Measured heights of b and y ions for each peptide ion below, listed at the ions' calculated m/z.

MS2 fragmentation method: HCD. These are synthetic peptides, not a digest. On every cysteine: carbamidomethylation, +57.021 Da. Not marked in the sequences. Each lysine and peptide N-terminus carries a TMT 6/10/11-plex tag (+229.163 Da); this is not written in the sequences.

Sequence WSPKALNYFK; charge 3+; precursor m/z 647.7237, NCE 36
376.276 45 y1
416.250 55 b1
479.300 24 b4^2+
503.282 48 b2
514.818 49 b5^2+
523.344 46 y2
571.360 42 b6^2+
628.382 58 b7^2+
671.418 5 y7^2+
686.407 40 y3
709.913 31 b8^2+
719.945 95 y8^2+
763.461 100 y9^2+
783.448 24 b9^2+
800.450 57 y4
913.534 26 y5
957.592 5 b4
984.572 26 y6
1141.713 3 b6
1255.756 5 b7
1341.829 1 y7
1418.820 3 b8
1438.882 2 y8
1565.888 2 b9

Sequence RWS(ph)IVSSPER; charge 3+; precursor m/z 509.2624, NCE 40
175.119 100 y1
193.639 19 b1^2+
201.111 3 y3^2+
244.627 2 y4^2+
286.679 6 b2^2+
304.162 2 y2
370.178 5 b3^2+
386.271 11 b1
401.214 17 y3
488.246 15 y4
572.351 3 b2
575.278 56 y5
674.347 27 y6
787.431 11 y7

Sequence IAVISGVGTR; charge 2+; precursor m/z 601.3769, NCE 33
175.119 28 y1
276.167 2 y2
333.188 4 y3
343.254 52 b1
414.291 32 b2
432.257 1 y4
489.278 7 y5
513.360 38 b3
576.310 17 y6
626.444 26 b4
689.394 27 y7
713.476 13 b5
770.497 31 b6
788.462 26 y8
859.500 100 y9
869.566 23 b7
926.587 14 b8
1027.635 8 b9

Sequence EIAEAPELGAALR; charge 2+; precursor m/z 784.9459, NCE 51
175.119 61 y1
288.203 5 y2
359.213 100 b1
430.277 3 y4
472.297 41 b2
487.299 5 y5
543.334 39 b3
600.383 9 y6
672.377 53 b4
729.425 1 y7
743.414 28 b5
826.478 2 y8
840.466 1 b6
897.515 3 y9
969.509 6 b7

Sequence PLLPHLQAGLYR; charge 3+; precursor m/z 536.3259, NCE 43
175.119 32 y1
338.182 4 y2
394.255 12 b5^2+
440.307 56 b2
450.797 3 b6^2+
479.267 2 y8^2+
508.288 8 y4
514.826 3 b7^2+
553.391 100 b3
578.856 2 b9^2+
579.325 13 y5
650.444 5 b4
707.383 21 y6
787.503 4 b5
820.468 15 y7
957.526 5 y8
1054.579 6 y9

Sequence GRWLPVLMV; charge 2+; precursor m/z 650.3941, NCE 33
118.086 2 y1
249.127 23 y2
362.211 2 y3
371.732 8 b4^2+
420.258 8 b5^2+
443.293 2 b2
461.279 2 y4
469.792 37 b6^2+
526.334 100 b7^2+
558.332 6 y5
591.855 78 b8^2+
629.372 2 b3
742.456 6 b4
938.577 16 b6
1051.661 22 b7

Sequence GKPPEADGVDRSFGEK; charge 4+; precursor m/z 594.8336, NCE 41
287.192 9 b1
322.728 34 b2^2+
371.255 7 b3^2+
376.276 34 y1
476.774 41 y6^2+
484.302 29 b5^2+
505.318 11 y2
519.821 9 b6^2+
527.631 6 b11^3+
534.288 3 y7^2+
562.340 49 y3
577.335 65 b7^2+
605.665 2 b13^3+
605.845 35 b8^2+
612.333 100 y9^2+
644.450 12 b2
655.379 12 b9^2+
667.686 5 b15^3+
669.846 6 y10^2+
705.365 15 y11^2+
709.408 22 y4
712.893 30 b10^2+
769.886 5 y12^2+
796.440 25 y5
818.412 19 y13^2+
866.939 31 y14^2+
1223.658 3 y9